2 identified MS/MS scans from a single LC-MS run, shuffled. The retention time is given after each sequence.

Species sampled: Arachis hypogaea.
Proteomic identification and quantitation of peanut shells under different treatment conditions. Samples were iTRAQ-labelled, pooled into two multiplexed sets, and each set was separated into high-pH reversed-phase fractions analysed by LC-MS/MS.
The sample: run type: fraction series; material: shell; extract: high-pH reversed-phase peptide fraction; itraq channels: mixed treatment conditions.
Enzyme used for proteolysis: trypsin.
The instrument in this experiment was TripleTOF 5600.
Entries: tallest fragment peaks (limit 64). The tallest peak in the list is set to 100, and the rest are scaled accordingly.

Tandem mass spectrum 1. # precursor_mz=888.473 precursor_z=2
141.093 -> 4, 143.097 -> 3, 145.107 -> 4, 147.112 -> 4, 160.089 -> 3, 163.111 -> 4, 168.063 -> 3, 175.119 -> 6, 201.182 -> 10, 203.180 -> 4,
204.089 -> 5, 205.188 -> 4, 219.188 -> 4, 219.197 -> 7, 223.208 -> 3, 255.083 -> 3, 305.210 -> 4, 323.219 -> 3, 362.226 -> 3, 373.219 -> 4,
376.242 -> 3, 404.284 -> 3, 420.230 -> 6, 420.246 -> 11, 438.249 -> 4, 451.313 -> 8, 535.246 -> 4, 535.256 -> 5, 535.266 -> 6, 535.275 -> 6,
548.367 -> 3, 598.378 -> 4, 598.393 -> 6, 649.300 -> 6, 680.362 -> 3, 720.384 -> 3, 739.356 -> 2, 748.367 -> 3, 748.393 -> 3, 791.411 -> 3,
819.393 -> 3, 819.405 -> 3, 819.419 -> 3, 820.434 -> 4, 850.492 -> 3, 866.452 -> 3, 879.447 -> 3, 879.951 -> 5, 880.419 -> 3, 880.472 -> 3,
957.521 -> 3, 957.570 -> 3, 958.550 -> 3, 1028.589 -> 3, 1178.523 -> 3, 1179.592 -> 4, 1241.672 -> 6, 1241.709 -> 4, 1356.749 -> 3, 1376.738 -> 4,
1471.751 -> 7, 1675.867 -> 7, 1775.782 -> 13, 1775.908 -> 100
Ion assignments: 451.313 is y1, 598.393 is y2, 957.521 is y5, 1028.589 is y6, 1241.672 is y8, 420.246 is b1, 535.266 is b2, 649.300 is b3, 748.367 is b4, 819.419 is b5, 720.384 is a4, 791.411 is a5, 879.951 is precursor-NH3++, 305.210 is cleaved tag
Leading candidate: (itraq8)-DN(deam)NVAPFDFK(itraq8)
Estimated probability: 0.99
RT: 23.6 min

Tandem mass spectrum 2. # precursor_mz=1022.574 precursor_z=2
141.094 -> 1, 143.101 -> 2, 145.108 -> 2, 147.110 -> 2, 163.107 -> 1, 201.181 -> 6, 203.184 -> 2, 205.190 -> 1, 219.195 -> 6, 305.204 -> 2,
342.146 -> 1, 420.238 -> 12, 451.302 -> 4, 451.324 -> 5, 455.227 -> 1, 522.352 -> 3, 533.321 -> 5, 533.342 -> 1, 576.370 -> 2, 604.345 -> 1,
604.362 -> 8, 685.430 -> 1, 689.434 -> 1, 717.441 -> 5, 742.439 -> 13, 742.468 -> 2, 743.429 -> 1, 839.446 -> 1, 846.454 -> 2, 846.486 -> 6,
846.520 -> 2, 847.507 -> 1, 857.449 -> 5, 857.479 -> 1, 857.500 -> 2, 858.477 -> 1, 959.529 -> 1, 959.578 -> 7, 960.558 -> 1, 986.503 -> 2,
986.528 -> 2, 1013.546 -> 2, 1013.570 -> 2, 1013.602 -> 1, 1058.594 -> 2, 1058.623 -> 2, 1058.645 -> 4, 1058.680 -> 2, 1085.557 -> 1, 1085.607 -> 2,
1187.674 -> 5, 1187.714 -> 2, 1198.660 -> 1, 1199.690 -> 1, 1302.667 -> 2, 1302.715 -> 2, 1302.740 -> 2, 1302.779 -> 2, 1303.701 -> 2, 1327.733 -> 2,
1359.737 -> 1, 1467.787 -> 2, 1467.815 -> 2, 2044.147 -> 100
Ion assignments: 451.324 is y1, 522.352 is y2, 685.430 is y3, 742.439 is y4, 857.479 is y5, 986.503 is y6, 1085.557 is y7, 1198.660 is y8, 420.238 is b1, 533.321 is b2, 604.362 is b3, 717.441 is b4, 846.486 is b5, 959.578 is b6, 1058.645 is b7, 1187.674 is b8, 1302.715 is b9, 1359.737 is b10, 576.370 is a3, 1013.570 is precursor-H2O++, 2044.147 is precursor
Leading candidate: (itraq8)-DLALELVEN(deam)GYAK(itraq8)
Estimated probability: 0.99
RT: 33.9 min